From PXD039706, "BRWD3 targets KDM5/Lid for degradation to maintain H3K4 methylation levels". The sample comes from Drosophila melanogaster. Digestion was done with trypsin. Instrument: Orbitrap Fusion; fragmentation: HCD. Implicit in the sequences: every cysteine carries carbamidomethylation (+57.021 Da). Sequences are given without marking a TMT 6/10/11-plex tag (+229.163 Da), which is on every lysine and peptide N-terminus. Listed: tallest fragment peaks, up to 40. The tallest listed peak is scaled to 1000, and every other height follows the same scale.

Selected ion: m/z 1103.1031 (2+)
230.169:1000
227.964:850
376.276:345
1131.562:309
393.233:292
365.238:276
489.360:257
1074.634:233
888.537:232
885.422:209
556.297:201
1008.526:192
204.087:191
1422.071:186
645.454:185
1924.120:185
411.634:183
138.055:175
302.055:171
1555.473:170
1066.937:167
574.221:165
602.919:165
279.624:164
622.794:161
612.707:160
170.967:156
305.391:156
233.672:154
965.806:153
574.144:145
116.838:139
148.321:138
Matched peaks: 376.28 y1 +K; 489.36 y2 +L; 645.45 y4 +GV; 888.54 y6 +NE; 1074.63 y8 +SV; 393.23 b1 +Y; 556.30 b2 +Y; 885.42 b6; 1131.56 b8 +FV; 365.24 a1; 230.17 cleaved tag
Best hit: YYGGQSFVSVNEGVLK (confidence 99%)
PTMs: only the fixed ones; Calculated monoisotopic mass: 2204.1883 Da; Precursor mass error: +1.5 ppm; Cleavages seen: 8 of 15; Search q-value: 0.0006; Protein match: Aladin (Aladin, Q9W351); Protein positions: 50-65